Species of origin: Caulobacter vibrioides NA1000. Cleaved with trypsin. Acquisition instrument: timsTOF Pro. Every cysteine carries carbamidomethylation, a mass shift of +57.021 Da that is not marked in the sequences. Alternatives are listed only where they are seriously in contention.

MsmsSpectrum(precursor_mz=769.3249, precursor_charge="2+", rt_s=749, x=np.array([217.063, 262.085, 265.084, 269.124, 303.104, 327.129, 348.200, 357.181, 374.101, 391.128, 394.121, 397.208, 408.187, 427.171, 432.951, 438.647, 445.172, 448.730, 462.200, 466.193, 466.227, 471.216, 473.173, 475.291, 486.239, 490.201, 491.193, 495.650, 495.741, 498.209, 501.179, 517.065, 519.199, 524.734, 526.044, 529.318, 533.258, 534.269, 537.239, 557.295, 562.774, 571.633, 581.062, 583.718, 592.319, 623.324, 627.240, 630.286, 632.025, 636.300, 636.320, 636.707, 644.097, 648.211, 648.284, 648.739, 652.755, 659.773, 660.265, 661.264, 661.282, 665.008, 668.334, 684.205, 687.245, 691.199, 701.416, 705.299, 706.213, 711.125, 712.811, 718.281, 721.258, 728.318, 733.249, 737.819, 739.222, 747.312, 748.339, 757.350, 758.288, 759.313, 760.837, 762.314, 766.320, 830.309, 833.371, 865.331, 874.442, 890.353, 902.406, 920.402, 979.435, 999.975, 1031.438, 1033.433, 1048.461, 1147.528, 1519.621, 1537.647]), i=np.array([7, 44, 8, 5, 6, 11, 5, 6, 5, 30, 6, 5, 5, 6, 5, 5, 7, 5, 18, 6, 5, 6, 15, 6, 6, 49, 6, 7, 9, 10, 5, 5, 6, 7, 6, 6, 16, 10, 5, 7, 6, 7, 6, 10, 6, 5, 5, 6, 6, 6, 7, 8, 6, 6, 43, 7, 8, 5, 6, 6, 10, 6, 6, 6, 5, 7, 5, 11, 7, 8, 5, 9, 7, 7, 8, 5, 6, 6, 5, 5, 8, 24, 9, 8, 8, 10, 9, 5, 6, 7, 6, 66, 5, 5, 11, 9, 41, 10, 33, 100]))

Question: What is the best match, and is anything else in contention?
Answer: M[Oxidation]NEVQSGQN[Deamidated]GEEAK
Assignment confidence: very strong, 98%

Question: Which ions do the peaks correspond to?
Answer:
1537.65,precursor+
920.40,y9+
490.20,b4+
262.09,b2+
648.28,y6+
1048.46,y10+
391.13,b3+
759.31,y7-NH3+
533.26,y5+
473.17,b4-NH3+
705.30,b6+
1031.44,y10-NH3+
1147.53,y11+
833.37,y8+
762.31,b7+
524.73,y10++
630.29,y6-H2O+
357.18,int. EVQ
902.41,y9-H2O+
408.19,y8-H2O++
374.10,b3-NH3+

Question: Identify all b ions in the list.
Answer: b2, b3, b4, b6 and b7.